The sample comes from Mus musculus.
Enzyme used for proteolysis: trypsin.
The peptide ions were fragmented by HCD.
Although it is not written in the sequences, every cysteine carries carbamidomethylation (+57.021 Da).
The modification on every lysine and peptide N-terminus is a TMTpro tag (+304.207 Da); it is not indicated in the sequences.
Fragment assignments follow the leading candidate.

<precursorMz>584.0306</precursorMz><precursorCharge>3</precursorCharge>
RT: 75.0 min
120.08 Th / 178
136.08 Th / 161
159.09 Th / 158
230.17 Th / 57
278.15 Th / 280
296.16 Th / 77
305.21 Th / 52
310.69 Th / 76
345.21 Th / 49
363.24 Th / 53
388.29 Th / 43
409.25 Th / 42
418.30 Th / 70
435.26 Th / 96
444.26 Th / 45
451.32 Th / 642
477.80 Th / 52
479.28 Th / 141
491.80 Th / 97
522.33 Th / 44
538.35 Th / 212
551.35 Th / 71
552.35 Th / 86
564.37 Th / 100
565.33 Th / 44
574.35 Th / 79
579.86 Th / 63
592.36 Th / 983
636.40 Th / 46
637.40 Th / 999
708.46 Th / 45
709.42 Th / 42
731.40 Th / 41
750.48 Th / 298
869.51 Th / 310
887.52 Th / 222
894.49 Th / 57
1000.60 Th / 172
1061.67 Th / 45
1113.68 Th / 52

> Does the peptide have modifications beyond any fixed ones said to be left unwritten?
No, none.

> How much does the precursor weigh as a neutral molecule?
1749.070 Da, which is the difference m/z − 1.00728 multiplied by 3.

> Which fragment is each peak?
ion	m/z
imm W	159.09
internal-PPT-H2O	278.15
internal-PPT	296.16
cleaved tag	305.21
y(2)-NH3^2	310.69
internal-LPPT	409.25
y(1)	451.32
b(2)	479.28
y(6)-H2O^2	522.33
a(3)	564.37
b(3)-H2O	574.35
y(7)^2	579.86
b(3)	592.36
y(2)	637.40
y(3)	750.48
b(6)-H2O	869.51
b(6)	887.52
b(7)	1000.60
y(6)	1061.67
b(8)	1113.68

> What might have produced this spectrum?
* SSLPPTIIWK (firm)

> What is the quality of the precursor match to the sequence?
By calculation the m/z is 584.0301, which means an error of +0.8 ppm.

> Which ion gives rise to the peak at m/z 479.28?
m/z: 479.28 | Ion: b(2) | Description: the first 2 residues (SS), charge 1+

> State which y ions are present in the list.
y1, y2, y3, y6 and y7.